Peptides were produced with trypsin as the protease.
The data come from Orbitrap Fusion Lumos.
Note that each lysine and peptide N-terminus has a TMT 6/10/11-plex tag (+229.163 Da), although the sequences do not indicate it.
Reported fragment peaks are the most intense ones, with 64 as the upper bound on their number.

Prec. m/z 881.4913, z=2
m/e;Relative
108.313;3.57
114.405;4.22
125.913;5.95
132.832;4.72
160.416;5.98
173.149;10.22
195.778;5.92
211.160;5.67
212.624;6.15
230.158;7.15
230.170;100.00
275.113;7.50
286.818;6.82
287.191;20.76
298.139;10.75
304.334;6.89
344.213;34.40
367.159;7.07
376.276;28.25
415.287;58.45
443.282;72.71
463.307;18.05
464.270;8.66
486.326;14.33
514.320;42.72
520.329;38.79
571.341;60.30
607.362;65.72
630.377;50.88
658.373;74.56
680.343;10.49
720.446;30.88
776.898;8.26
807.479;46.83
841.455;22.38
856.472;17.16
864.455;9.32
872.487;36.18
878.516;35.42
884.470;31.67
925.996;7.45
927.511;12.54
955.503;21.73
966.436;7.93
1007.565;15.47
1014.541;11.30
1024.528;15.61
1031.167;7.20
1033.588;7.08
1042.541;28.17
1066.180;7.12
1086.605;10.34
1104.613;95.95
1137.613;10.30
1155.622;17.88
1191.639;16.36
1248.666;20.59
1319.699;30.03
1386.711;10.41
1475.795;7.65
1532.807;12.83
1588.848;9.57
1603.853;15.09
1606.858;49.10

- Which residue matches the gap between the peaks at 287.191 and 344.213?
  The spacing of 57.022 matches glycine (G), whose residue mass is 57.021.

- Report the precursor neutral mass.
  1760.968 Da; that is (m/z − 1.00728) times 2.

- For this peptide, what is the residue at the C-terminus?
  K (lysine).

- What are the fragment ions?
  376.276 [y1], 463.307 [y2], 520.329 [y3], 607.362 [y4], 720.446 [y5], 807.479 [y6], 878.516 [y7], 1007.565 [y8], 1104.613 [y9], 1191.639 [y10], 1248.666 [y11], 1319.699 [y12], 1475.795 [y14], 287.191 [b1], 344.213 [b2], 443.282 [b3], 514.320 [b4], 571.341 [b5], 658.373 [b6], 884.470 [b8], 955.503 [b9], 1042.541 [b10], 1155.622 [b11], 1386.711 [b14], 1086.605 [y9-H2O], 1024.528 [b10-H2O], 1137.613 [b11-H2O], 415.287 [a3], 486.326 [a4], 630.377 [a6], 856.472 [a8], 927.511 [a9], 1014.541 [a10], 872.487 [p-H2O++], 298.139 [internal PEA], 230.170 [tag ion]

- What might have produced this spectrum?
    GGVAGSPEASISGSK: confident, 99%

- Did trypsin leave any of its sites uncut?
  Count: 0.

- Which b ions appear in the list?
  b1, b2, b3, b4, b5, b6, b8, b9, b10, b11 and b14.

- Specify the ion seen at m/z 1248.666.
  The peak at m/z 1248.666 comes from y11, that is, the last 11 residues (GSPEASISGSK), charge 1+.